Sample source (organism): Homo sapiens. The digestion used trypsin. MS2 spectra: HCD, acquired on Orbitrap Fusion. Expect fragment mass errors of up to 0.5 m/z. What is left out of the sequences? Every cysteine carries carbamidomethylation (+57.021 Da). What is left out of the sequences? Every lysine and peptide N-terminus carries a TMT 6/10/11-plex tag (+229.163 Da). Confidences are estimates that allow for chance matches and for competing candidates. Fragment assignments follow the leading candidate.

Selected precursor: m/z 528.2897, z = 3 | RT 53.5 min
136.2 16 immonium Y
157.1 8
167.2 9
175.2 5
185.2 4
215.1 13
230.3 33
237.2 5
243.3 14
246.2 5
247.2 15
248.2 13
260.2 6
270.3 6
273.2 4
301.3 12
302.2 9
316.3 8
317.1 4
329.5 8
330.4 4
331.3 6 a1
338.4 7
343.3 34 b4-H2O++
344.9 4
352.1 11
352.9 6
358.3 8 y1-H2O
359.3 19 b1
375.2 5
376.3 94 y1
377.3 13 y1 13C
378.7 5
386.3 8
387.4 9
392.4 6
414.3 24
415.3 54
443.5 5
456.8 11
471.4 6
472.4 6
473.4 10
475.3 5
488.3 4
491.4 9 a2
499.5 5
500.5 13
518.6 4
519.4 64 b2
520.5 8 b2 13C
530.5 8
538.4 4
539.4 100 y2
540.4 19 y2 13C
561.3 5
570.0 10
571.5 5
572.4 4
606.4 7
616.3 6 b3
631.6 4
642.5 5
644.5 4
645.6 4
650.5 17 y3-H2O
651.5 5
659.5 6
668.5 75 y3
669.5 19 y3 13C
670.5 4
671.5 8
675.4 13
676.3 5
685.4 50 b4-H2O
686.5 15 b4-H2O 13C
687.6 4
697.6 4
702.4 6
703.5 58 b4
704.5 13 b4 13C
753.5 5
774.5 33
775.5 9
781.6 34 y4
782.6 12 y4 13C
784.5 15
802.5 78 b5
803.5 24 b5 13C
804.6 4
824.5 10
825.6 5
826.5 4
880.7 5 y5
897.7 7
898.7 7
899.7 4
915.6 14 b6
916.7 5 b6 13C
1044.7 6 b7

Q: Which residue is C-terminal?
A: The residue is lysine (K).

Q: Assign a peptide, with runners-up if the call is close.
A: ECPSVLEYK 0.99

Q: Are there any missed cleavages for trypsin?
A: No site was missed.

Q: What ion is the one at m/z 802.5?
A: Peak m/z 802.5 -> b5: the first 5 residues (ECPSV), charge 1+.

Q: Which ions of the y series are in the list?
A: y1, y2, y3, y4 and y5.